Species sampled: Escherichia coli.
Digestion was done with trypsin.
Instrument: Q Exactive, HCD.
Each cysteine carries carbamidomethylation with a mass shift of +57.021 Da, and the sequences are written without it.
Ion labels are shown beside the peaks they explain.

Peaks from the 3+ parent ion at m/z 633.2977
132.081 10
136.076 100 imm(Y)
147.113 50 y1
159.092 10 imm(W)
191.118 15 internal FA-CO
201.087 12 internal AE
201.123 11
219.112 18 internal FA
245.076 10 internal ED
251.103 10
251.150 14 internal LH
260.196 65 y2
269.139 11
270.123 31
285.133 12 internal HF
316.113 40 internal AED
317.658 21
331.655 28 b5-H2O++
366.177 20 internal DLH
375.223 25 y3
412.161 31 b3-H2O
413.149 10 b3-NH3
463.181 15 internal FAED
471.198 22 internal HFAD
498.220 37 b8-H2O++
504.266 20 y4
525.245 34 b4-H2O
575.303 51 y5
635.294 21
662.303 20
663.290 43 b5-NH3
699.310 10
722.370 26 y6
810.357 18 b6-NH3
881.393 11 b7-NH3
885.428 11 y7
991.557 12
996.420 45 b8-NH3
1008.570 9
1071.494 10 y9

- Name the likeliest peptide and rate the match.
  QWDLHFADYFAEDLK
Estimated probability: 99%